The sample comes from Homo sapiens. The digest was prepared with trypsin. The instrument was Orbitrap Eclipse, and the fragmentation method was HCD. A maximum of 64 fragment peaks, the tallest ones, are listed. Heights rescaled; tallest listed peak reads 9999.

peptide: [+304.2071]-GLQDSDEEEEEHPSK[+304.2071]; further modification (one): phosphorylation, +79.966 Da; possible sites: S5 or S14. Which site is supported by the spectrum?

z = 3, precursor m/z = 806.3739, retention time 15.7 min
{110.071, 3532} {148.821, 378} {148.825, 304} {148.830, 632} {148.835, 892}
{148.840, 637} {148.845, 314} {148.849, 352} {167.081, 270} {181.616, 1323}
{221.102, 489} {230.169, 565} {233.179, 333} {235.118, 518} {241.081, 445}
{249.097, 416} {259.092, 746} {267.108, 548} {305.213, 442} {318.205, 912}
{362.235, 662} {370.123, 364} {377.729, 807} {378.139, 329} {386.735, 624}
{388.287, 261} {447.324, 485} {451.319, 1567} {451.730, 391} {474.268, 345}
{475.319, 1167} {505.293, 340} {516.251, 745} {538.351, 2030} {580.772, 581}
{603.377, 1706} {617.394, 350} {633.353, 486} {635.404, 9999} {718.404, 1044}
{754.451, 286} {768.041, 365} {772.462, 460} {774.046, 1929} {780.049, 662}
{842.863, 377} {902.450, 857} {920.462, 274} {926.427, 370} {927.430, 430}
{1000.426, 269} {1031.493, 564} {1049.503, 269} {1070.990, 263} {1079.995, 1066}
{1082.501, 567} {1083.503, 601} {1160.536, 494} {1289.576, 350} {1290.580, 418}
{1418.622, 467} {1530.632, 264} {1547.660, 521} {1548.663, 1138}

It is on S5, making the peptide [+304.2071]-GLQDS[+79.9663]DEEEEEHPSK[+304.2071]. Agreement with y3(2+) at 318.205, y2 at 538.351 and y3 at 635.404 is found for S5 but not for S14.

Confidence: 99%
Peak assignments: 110.07 -> Imm-H, 235.12 -> internal-HP, 241.08 -> internal-EE-H2O, 249.10 -> internal-EH-H2O, 259.09 -> internal-EE, 267.11 -> internal-EH, 305.21 -> tag ion, 318.21 -> y3(2+), 362.24 -> b1, 377.73 -> y4-H2O(2+), 386.74 -> y4(2+), 447.32 -> a2, 451.32 -> y1, 475.32 -> b2, 538.35 -> y2, 603.38 -> b3, 617.39 -> y3-H2O, 635.40 -> y3, 718.40 -> b4, 754.45 -> y4-H2O, 772.46 -> y4, 842.86 -> b12-H3PO4(2+), 902.45 -> b6-H3PO4, 1000.43 -> b6, 1031.49 -> b7-H3PO4, 1160.54 -> b8-H3PO4, 1289.58 -> b9-H3PO4, 1290.58 -> b9-H3PO4+i, 1418.62 -> b10-H3PO4, 1547.66 -> b11-H3PO4